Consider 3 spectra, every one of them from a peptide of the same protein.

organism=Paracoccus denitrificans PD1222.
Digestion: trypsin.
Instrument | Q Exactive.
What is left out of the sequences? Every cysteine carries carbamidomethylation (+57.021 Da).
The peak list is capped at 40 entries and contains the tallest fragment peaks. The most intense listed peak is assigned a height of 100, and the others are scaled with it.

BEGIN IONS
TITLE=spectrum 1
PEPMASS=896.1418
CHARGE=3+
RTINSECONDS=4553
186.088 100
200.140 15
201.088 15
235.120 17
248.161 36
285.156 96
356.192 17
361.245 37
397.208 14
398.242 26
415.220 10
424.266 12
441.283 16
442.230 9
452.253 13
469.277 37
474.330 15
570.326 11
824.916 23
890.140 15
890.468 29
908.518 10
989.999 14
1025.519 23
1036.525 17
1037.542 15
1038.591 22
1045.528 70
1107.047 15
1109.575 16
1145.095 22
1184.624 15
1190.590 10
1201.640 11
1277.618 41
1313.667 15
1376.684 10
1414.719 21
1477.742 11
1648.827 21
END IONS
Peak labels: 248.16 (y2 +TK), 361.25 (y3 +L), 474.33 (y4 +I), 908.52 (y8), 1184.62 (y10 +FE), 1313.67 (y11 +E), 1414.72 (y12 +T), 1648.83 (y14 +PH), 824.92 (y14++), 1045.53 (y19++), 1109.58 (y20++ +K), 1145.10 (y21++ +A), 1201.64 (y22++ +L), 186.09 (b2 +GQ), 285.16 (b3 +V), 398.24 (b4 +L), 469.28 (b5 +A), 1038.59 (b11), 990.00 (b19++), 1025.52 (b20++ +A), 1107.05 (b21++ +Y), 1036.53 (y19-H2O++), 452.25 (b5-NH3), 441.28 (a5), 890.14 (p-H2O+++), 890.47 (p-NH3+++), 200.14 (internal-AK), 201.09 (internal-EA), 235.12 (internal-PH), 442.23 (internal-PGSVT)
Best candidate: GQVLAKPGSVTPHTEFEAEAYILTK
Match probability: 99%

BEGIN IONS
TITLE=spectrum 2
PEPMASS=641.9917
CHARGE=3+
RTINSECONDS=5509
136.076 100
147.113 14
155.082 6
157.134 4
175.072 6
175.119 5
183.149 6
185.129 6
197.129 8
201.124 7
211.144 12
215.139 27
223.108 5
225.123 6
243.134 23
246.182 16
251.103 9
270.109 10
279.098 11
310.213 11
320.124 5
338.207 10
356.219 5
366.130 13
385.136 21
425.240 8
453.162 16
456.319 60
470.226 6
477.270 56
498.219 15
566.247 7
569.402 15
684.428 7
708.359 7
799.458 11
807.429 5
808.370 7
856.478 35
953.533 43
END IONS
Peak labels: 147.11 (y1 +K), 246.18 (y2 +V), 456.32 (y4 +PI), 569.40 (y5 +I), 684.43 (y6 +D), 799.46 (y7 +D), 856.48 (y8 +G), 953.53 (y9 +P), 477.27 (y9++), 243.13 (b2 +EL), 356.22 (b3 +L), 808.37 (b7), 225.12 (b2-H2O), 338.21 (b3-H2O), 425.24 (b4-H2O), 215.14 (a2), 155.08 (internal-PG), 175.07 (internal-SS), 183.15 (internal-IP-CO), 201.12 (internal-LS), 211.14 (internal-IP), 223.11 (internal-SY-CO), 251.10 (internal-SY), 270.11 (internal-PGD), 279.10 (internal-YD), 310.21 (internal-PIV), 366.13 (internal-SYD), 385.14 (internal-PGDD), 453.16 (internal-SSYD), 498.22 (internal-PGDDI), 136.08 (immonium Y)
Best candidate: ELLSSYDYPGDDIPIVK
Match probability: 99%

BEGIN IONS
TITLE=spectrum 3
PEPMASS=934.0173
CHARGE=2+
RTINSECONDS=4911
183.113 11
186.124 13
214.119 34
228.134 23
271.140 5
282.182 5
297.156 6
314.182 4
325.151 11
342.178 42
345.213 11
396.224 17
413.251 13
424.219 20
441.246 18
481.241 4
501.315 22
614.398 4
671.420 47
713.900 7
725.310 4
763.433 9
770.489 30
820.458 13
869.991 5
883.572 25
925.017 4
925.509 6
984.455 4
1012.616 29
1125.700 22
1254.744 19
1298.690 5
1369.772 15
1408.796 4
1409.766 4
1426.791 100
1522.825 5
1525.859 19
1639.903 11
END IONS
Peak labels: 345.21 (y3 +PTK), 501.32 (y4 +R), 614.40 (y5 +I), 671.42 (y6 +G), 770.49 (y7 +V), 883.57 (y8 +I), 1012.62 (y9 +E), 1125.70 (y10 +L), 1254.74 (y11 +E), 1369.77 (y12 +D), 1426.79 (y13 +G), 713.90 (y13++), 1525.86 (y14 +V), 763.43 (y14++), 1639.90 (y15 +N), 820.46 (y15++), 869.99 (y16++ +V), 228.13 (b3 +GAV), 342.18 (b4 +N), 441.25 (b5 +V), 984.46 (b10), 1522.83 (b15), 1409.77 (y13-NH3), 325.15 (b4-NH3), 424.22 (b5-NH3), 481.24 (b6-NH3), 725.31 (b8-NH3), 314.18 (a4), 413.25 (a5), 925.02 (p-H2O++), 925.51 (p-NH3++), 186.12 (internal-VN-CO), 214.12 (internal-VN), 271.14 (internal-NVG)
Best candidate: GAVNVGDELEIVGIRPTK
Match probability: 99%

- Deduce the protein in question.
  Elongation factor Tu (tuf1, A1B002).

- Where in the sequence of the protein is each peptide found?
  ELLSSYDYPGDDIPIVK (151-167), GAVNVGDELEIVGIRPTK (232-249), GQVLAKPGSVTPHTEFEAEAYILTK (287-311).

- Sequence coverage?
  60 of 391 residues, which is 15%.